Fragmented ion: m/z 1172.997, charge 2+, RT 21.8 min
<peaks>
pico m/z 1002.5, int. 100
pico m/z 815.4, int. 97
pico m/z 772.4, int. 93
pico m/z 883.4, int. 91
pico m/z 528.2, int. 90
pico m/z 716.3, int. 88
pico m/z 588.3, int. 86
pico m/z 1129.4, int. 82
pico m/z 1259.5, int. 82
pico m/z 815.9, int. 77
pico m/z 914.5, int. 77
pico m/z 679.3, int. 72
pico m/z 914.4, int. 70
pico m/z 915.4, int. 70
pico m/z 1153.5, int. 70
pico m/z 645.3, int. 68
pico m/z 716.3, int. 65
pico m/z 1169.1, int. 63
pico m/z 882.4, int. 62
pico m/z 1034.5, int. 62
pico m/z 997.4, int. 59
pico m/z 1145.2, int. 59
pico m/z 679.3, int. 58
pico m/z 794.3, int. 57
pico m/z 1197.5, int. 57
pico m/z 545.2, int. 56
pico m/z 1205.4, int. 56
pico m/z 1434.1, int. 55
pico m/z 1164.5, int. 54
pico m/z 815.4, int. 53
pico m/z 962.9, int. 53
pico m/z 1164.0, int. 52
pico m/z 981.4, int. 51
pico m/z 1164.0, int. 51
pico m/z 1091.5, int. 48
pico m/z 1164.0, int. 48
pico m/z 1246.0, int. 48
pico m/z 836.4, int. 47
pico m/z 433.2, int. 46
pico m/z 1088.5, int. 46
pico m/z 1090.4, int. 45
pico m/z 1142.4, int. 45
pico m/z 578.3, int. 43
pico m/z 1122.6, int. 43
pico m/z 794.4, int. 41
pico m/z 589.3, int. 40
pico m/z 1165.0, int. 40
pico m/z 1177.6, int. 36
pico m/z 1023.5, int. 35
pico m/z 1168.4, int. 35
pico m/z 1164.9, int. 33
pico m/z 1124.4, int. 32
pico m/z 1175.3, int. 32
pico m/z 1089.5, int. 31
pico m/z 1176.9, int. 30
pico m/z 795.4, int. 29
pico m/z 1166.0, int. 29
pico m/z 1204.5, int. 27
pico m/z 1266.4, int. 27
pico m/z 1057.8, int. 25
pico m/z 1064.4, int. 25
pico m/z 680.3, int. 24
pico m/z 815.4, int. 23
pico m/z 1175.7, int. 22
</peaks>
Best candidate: GYTEHQVVSSDFNSDTHSSTF
Conf.: 0.99
Other candidates: none
PTMs: none | Chemical formula: C100H141N27O39 | Intensity explained: 24% | Bond coverage: 9 of 20 | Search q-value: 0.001 | From protein: Glyceraldehyde-3-phosphate dehydrogenase (GAPDH, P04406) | Protein positions: 275-295 | Organism: Homo sapiens | Order taken from the database: G1-H5, F12-S14, H17-F21
Identified fragments: 433.2 b(4)-H2O, 578.3 y(5), 588.3 b(5), 589.3 b(5) isotope, 679.3 y(6), 680.3 y(6) isotope, 716.3 b(6), 794.3 y(7), 815.4 b(7), 914.5 b(8), 1088.5 b(10), 1089.5 b(10) isotope, 1142.4 y(10), 1164.0 precursor-H2O 2+

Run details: Species of origin: Homo sapiens. Conditions of this sample: material: neural retina; clinical group: healthy (no visual impairment). Protease used: chymotrypsin. Measurements were performed with timsTOF Pro 2 as the instrument. Low-resolution MS/MS; allow 0.5 m/z on fragment masses.